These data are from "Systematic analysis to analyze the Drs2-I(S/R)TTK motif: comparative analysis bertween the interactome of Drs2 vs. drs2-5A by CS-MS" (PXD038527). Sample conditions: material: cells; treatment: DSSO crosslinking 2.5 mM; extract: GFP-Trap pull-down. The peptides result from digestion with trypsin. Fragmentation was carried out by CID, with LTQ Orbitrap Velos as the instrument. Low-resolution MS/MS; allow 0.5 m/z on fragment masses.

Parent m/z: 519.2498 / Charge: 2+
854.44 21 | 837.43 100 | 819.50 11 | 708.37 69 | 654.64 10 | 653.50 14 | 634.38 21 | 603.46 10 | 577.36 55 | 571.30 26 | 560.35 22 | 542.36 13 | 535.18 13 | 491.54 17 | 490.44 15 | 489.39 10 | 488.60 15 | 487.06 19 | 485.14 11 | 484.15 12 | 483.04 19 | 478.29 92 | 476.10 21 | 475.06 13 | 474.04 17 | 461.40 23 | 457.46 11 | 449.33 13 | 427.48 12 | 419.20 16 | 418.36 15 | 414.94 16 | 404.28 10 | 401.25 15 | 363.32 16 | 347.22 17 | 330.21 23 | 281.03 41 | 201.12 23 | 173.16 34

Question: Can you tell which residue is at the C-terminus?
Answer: Arginine (R)

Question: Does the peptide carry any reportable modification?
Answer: None.

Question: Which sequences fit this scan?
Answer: SLEMVDTSR
Confidence: 0.99

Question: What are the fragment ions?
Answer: y7 at 837.43, y4 at 478.29, y6 at 708.37, y5 at 577.36, a2 at 173.16, b3 at 330.21, b2 at 201.12, b5 at 560.35, y7^2 at 419.20, y3 at 363.32, b5-H2O at 542.36

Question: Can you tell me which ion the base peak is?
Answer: That's y7 at m/z 837.43, in other words the last 7 residues (EMVDTSR), charge 1+.

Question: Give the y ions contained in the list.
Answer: y3, y4, y5, y6 and y7.

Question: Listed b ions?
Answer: b2, b3 and b5.